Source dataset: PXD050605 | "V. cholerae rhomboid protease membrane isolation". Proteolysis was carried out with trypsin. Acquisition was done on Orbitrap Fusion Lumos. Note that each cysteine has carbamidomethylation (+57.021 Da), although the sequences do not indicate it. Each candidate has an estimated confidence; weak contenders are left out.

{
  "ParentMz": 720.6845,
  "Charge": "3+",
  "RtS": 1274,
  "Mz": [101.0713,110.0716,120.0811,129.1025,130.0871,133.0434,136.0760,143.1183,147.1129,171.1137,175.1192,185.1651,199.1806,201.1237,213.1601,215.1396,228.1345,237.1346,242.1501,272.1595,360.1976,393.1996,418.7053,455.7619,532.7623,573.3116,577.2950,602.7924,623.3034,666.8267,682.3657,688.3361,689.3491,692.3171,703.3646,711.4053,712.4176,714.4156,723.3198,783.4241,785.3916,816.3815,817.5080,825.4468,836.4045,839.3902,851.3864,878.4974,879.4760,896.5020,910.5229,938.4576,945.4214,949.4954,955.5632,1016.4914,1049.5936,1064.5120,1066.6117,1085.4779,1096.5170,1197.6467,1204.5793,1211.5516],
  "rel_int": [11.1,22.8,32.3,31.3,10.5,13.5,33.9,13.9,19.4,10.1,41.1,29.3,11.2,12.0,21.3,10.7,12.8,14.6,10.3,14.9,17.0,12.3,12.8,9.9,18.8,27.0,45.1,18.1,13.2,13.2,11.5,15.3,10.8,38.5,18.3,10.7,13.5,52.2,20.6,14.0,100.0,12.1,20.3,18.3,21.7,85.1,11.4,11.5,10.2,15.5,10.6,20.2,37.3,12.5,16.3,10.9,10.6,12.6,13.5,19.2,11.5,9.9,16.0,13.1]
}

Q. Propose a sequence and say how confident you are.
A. VHYHGELLDGTVFDSSVER
Estimated confidence: 99%

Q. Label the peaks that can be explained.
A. y1+ at 175.12, y5+ at 577.30, y6+ at 692.32, y7+ at 839.39, y8+ at 938.46, y10+ at 1096.52, y11+ at 1211.55, b2+ at 237.13, b6+ at 723.32, b7+ at 836.40, b7++ at 418.71, b8+ at 949.50, b9+ at 1064.51, b9++ at 532.76, b11-H2O+ at 1204.58, b11-H2O++ at 602.79, imm. H at 110.07, imm. F at 120.08, imm. Y at 136.08

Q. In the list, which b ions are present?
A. b2, b6, b7, b8 and b9.

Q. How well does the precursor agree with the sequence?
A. By calculation the m/z is 720.6834, which means an error of +1.5 ppm.